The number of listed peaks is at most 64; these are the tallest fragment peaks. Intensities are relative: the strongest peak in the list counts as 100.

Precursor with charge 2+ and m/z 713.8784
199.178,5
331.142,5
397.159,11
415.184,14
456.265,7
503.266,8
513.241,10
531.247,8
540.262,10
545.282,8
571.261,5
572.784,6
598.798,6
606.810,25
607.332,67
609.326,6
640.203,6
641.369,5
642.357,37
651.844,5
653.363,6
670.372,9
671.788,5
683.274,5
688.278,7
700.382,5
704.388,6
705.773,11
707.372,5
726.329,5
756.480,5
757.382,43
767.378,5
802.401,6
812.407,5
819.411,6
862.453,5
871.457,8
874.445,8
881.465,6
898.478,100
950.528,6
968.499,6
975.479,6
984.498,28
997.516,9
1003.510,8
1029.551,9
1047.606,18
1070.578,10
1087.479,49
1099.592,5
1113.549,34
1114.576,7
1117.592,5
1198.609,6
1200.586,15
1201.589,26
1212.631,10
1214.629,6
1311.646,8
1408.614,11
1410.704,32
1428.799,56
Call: TIVENLDPVEAAR
Estimated probability: 85%
Chemical formula: C61H103N17O22
Calculated mass: 1425.7464 Da
Precursor mass error: -2.9 ppm
Explained intensity: 23%
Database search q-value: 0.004
From protein: Elongation factor G, mitochondrial (MEF1, A0A9W4UIY5)
Location: 86-98
Organism: Periconia digitata
Measured neutral mass: 1425.742 Da
Cleavage: one end was not made by the enzyme
Peak annotations: 540.262 b5-NH3 | 606.810 y11^2 | 642.357 y6 | 653.363 b6-NH3 | 670.372 b6 | 757.382 y7 | 984.498 y9 | 1113.549 y10 | 1212.631 y11

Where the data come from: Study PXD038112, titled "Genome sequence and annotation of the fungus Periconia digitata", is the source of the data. Sample origin: Periconia digitata. enzyme=trypsin. Instrument used: timsTOF Pro.